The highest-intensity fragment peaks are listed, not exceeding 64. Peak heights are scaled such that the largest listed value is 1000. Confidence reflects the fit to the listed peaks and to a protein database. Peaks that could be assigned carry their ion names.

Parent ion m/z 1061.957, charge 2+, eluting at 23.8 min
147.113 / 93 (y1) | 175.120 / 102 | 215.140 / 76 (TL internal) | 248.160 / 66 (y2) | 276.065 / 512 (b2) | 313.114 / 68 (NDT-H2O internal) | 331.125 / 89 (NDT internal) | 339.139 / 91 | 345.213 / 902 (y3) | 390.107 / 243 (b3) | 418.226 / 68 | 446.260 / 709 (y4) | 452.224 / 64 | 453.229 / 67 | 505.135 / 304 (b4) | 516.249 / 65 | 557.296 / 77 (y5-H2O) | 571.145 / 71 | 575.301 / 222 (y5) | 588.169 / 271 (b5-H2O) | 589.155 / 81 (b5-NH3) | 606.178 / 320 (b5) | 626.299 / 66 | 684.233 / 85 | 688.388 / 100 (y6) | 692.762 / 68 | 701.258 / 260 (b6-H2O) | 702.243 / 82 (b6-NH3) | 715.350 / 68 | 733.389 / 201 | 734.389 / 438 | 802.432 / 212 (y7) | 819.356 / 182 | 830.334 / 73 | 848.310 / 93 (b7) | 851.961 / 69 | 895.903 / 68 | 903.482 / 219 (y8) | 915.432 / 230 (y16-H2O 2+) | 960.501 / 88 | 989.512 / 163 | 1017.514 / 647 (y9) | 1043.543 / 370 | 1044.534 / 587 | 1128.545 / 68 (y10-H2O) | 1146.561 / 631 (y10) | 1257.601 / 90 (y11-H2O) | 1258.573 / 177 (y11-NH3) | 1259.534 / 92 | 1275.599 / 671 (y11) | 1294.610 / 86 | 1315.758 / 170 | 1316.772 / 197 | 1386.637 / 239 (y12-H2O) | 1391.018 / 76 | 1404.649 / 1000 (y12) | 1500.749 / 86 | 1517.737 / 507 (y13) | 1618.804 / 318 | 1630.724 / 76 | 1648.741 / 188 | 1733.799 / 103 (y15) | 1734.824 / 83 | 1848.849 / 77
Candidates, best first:
* DC[+57.0215]NDTLEEENTNLETPTK	near certain
Formula: C84H135N23O39S | Share of listed intensity explained: 68% | Bond coverage: 16 of 17 | Protein's organism: Homo sapiens | Neutral mass: 2121.899 Da

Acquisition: Species sampled: Homo sapiens. Recorded for this sample: run type: fraction series; strain: Hep3B; material: cells; health: hepatocellular carcinoma; method: Q Exactive, data-dependent LC-MS/MS; fraction: fraction 13. Fragmentation by HCD.